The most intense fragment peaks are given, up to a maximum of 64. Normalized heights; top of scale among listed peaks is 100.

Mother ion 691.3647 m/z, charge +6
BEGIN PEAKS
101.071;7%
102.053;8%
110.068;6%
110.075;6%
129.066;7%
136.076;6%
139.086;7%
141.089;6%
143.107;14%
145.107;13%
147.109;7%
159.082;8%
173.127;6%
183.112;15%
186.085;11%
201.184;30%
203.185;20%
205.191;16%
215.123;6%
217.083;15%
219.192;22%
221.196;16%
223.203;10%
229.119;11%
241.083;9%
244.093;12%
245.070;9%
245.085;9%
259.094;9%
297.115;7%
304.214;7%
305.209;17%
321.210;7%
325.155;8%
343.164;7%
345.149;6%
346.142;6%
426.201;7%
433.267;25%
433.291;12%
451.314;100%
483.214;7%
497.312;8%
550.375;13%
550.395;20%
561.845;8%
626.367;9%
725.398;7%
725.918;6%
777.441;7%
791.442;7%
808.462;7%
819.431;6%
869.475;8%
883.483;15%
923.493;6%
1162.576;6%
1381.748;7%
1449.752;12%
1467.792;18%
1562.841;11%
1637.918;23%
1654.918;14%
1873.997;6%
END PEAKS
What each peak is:
451.31 y1 +K(+304.21)
550.40 y2 +V
808.46 y4 +EE
923.49 y5 +D
433.27 b1 +(+304.21)-Q
433.29 b2(2+) +K(+304.21)
497.31 b3(2+) +Q
561.85 b4(2+) +E
626.37 b5(2+) +E
1467.79 b7 +ES
1637.92 b9 +LG
883.48 b10(2+) +Q
791.44 y4-17
1449.75 b7-18
725.40 b7-18(2+)
1562.84 b8-18
343.16 internal DQV
101.07 immonium Q
Candidate: (+304.21)-QK(+304.21)QEEESLGQVTDQVEVNAQNSVADEEVK(+304.21)
Conf.: fairly high
Theoretical neutral mass: 4142.1383 Da
Cleavages seen: 12 of 28
From protein: Caldesmon 1 (CALD1, A0ABI7WYJ1)
Residues: 122-150
Organism: Felis catus
Stretches of unproven order: E6-S7, L8-G9, V11-A24

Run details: In terms of species, the sample is from Felis catus. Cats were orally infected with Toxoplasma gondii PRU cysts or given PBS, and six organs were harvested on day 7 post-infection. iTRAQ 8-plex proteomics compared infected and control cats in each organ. The proteins underwent trypsin digestion. What were the spectra measured on? TripleTOF 5600.